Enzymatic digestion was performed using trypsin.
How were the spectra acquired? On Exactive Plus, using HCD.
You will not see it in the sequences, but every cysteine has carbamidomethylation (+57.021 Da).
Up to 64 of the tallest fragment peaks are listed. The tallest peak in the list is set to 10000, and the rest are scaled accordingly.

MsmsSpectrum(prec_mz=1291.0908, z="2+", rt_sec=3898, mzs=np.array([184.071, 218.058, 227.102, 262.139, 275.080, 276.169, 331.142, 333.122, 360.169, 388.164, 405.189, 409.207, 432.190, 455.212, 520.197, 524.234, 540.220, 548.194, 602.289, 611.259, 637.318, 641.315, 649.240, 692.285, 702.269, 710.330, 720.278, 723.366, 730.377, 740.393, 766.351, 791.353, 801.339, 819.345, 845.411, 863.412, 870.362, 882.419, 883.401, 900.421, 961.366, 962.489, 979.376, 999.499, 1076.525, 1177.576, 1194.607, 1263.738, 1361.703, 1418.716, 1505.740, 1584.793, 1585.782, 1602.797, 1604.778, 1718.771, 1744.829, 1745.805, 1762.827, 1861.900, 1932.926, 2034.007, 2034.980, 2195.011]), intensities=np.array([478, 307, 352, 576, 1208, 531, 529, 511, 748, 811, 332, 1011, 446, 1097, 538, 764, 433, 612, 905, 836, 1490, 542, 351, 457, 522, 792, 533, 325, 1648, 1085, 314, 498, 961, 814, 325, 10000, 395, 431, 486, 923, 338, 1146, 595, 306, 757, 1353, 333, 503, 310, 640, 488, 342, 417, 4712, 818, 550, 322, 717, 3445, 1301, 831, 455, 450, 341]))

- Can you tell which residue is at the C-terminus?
  Residue: aspartate (D).

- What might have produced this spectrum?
  GCGLCTAVCPSGALTNVPELDFKD, probability 99%

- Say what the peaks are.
  863.412 → y7
1602.797 → y15
1762.827 → y16
730.377 → PELDFK internal
637.318 → y5
1177.576 → y10
1861.900 → y17
275.080 → b3
962.489 → y8
455.212 → PELD internal
409.207 → y3
801.339 → b8-H2O
1932.926 → y18
819.345 → b8
388.164 → b4
524.234 → y4
1076.525 → y9
360.169 → a4
1745.805 → y16-NH3
1418.716 → y13
548.194 → b5
979.376 → b9
262.139 → y2
1718.771 → b17
520.197 → a5
720.278 → b7
276.169 → FK internal
331.142 → CGL internal
702.269 → b7-H2O
333.122 → CTA internal
791.353 → a8
1505.740 → y14
692.285 → a7
432.190 → GLCT internal
1585.782 → y15-NH3
227.102 → PE internal
649.240 → b6
1584.793 → y15-H2O
961.366 → b9-H2O
845.411 → y7-H2O
1744.829 → y16-H2O
766.351 → y6
1361.703 → y12
218.058 → b2

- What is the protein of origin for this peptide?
  Oxalate oxidoreductase subunit delta (Moth_1593, Q2RI40), residues 292 to 315; it is shared, with other genes numbering 1.

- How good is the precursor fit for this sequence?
  The calculated m/z is 1291.0902, so the error is +0.5 ppm.

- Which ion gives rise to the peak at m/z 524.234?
  m/z 524.234: y4, the last 4 residues (DFKD), charge 1+.

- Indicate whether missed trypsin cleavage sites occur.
  1, C-terminal to K23.